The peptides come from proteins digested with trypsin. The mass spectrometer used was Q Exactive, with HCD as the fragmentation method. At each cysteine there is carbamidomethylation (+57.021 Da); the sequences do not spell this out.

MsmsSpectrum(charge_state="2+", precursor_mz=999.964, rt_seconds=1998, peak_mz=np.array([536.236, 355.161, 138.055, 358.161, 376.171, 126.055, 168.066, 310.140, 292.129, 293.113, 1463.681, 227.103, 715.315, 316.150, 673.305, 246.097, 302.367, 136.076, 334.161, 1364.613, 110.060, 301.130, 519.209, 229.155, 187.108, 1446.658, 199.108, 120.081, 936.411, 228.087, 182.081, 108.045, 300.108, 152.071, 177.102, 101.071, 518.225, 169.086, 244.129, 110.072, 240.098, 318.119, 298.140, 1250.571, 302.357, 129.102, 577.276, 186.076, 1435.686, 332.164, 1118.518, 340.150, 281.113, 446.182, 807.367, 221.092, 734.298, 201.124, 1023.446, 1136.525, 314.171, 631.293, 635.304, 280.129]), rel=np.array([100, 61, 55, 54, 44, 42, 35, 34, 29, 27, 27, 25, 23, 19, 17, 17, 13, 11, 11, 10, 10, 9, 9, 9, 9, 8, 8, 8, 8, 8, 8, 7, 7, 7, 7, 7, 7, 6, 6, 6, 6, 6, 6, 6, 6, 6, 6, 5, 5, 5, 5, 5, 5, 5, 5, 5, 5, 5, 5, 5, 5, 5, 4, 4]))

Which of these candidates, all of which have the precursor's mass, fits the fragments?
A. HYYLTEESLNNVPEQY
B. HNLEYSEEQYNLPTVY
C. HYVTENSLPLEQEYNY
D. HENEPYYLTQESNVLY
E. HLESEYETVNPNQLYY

Which one? A, HYYLTEESLNNVPEQY. Matched b and y ions per candidate: 13 for A, 1 for B, 2 for C, 1 for D and 1 for E.

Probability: 99%
Fragment ions: imm. Q (101.07); imm. H (110.07); imm. Y (136.08); y1 (182.08); y2-H2O (292.13); y2-NH3 (293.11); b2 (301.13); y2 (310.14); internal-PEQ (355.16); b3-H2O (446.18); y4-H2O (518.23); y4-NH3 (519.21); y4 (536.24); b4 (577.28); y5 (635.30); b6 (807.37); b7 (936.41); b8 (1023.45); b9-H2O (1118.52); b9 (1136.53); b10 (1250.57); b11 (1364.61); a12 (1435.69); b12-NH3 (1446.66); b12 (1463.68)